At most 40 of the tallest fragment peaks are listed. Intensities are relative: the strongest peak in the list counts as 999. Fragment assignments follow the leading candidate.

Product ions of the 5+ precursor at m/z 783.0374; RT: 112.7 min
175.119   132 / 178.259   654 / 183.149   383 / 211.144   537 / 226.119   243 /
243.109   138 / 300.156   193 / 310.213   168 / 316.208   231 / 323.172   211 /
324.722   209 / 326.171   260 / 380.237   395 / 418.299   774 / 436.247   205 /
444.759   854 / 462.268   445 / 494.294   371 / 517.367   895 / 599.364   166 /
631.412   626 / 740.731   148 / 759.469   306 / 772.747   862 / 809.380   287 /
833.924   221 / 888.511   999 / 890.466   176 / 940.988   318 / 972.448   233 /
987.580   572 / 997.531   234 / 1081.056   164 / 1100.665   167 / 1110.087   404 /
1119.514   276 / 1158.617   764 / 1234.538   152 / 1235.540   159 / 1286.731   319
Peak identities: y1 (175.119), y4 (462.268), y7 (809.380), y8 (972.448), y9 (1119.514), y10 (1234.538), y11++ (833.924), y12++ (890.466), y13++ (940.988), y14++ (997.531), y16++ (1110.087), y17++ (1158.617), y17+++ (772.747), b1 (418.299), b2 (517.367), b3 (631.412), b4 (759.469), b5 (888.511), b6 (987.580), b7 (1100.665), b9 (1286.731), int(PL-CO) (183.149), int(PL) (211.144), int(PQ) (226.119), int(NQ) (243.109), int(LAD) (300.156), int(PLV) (310.213), int(PPQ) (323.172), int(DPL) (326.171), y10 isotope (1235.540)
Likeliest peptide: [+304.2071]-LVNQEVLADPLVPPQLTIK[+304.2071]DFYMTDSISR
Confidence: almost certain, 99%
Formula: C165[13C]14H290N38[15N]4O52S | Calculated monoisotopic mass: 3910.1411 Da | Bond coverage: 20 of 28 | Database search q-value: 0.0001 | From protein: NADH-ubiquinone oxidoreductase 75 kDa subunit, mitochondrial (Ndufs1, Q91VD9) | Position in protein: 674-702 | Measured neutral mass: 3910.151 Da | Residues whose order the peaks leave open: A8-D9, P10-V12, P14-Q15, M23-D25, S26-S28

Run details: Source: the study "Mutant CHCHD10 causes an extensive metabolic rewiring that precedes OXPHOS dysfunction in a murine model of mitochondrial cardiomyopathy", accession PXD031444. Sample origin: Mus musculus. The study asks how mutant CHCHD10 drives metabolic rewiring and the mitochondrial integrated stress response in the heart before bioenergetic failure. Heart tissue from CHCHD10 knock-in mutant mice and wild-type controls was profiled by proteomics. Conditions of this sample: material: heart. Enzyme used for proteolysis: trypsin. Fragment spectra were generated by HCD and measured on Orbitrap Fusion Lumos.